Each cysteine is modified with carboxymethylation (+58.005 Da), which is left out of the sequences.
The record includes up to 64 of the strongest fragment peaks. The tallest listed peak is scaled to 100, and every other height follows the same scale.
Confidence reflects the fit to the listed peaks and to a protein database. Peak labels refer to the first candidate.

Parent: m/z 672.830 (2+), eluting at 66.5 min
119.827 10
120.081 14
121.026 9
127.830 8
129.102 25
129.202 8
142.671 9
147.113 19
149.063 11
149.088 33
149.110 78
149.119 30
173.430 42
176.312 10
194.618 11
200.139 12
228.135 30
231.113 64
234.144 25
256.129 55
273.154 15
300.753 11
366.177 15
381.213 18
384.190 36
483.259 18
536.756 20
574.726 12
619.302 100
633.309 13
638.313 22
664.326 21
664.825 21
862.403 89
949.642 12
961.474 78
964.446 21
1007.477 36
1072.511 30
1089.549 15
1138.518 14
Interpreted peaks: 147.113 -> y1+ +K, 234.144 -> y2+ +S, 381.213 -> y3+ +F, 638.313 -> y5+ +QE, 862.403 -> y7+ +SH, 961.474 -> y8+ +V, 256.129 -> b2+ +(+27.99)-NI, 384.190 -> b3+ +Q, 483.259 -> b4+ +V, 964.446 -> b8+, 129.102 -> y1-H2O+, 1072.511 -> y9-NH3+, 536.756 -> y9-NH3++, 366.177 -> b3-H2O+, 228.135 -> a2+, 120.081 -> immonium F
Proposed sequence: (+27.99)-NIQVSHQEFSK 0.85
PTMs: formylation on the N-terminus; Elemental formula: C58H89N17O20; Calculated mass: 1343.6470 Da; Share of listed intensity explained: 46%; Bonds covered: 7 of 10; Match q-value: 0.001; Protein match: Programmed cell death 6-interacting protein (Pdcd6ip, Q9WU78); Residues: 628-638; Protein's organism: Mus musculus; Neutral mass: 1343.645 Da

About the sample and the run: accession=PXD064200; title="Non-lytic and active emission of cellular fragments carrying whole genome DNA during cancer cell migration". Material from Mus musculus was analysed. Proteolysis was carried out with trypsin. Analysis was carried out on Orbitrap Fusion.